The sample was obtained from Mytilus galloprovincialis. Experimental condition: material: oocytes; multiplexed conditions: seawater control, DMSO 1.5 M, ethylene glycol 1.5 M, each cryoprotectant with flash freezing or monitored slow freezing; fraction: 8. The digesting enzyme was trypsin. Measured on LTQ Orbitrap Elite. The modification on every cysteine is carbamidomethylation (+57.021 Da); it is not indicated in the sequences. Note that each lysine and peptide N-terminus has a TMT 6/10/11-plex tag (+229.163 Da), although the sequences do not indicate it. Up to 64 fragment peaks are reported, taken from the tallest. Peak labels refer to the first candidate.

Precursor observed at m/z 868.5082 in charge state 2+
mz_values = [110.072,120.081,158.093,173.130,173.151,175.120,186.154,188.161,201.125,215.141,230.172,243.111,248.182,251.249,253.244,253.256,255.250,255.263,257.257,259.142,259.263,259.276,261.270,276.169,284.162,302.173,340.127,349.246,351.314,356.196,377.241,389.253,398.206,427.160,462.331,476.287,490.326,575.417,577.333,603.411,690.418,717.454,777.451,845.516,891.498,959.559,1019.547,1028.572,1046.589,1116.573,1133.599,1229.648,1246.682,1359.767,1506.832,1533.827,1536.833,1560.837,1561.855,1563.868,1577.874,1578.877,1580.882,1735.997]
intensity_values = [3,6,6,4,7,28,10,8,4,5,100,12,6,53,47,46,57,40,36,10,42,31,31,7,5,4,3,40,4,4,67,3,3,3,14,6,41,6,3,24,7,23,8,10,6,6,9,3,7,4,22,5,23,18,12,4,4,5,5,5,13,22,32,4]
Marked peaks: 175.120 y1 +R, 276.169 y2 +T, 389.253 y3 +L, 476.287 y4 +S, 577.333 y5 +T, 690.418 y6 +L, 777.451 y7 +S, 891.498 y8 +N, 1019.547 y9 +Q, 1133.599 y10 +N, 1246.682 y11 +L, 1359.767 y12 +I, 377.241 b1 +F, 490.326 b2 +I, 603.411 b3 +L, 717.454 b4 +N, 845.516 b5 +Q, 959.559 b6 +N, 1046.589 b7 +S, 158.093 y1-NH3, 259.142 y2-NH3, 1116.573 y10-NH3, 1229.648 y11-NH3, 1028.572 b7-H2O, 349.246 a1, 462.331 a2, 575.417 a3, 1735.997 precursor, 284.162 int. SLT-H2O, 302.173 int. SLT, 356.196 int. LNQ, 120.081 immonium F, 230.172 cleaved tag
Peptide: FILNQNSLTSLTR
Chance of being right: 99%
Theoretical neutral mass: 1734.9831 Da
Precursor error: +10.8 ppm
Bonds covered: 12 of 12
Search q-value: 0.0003
Organism: Mytilus galloprovincialis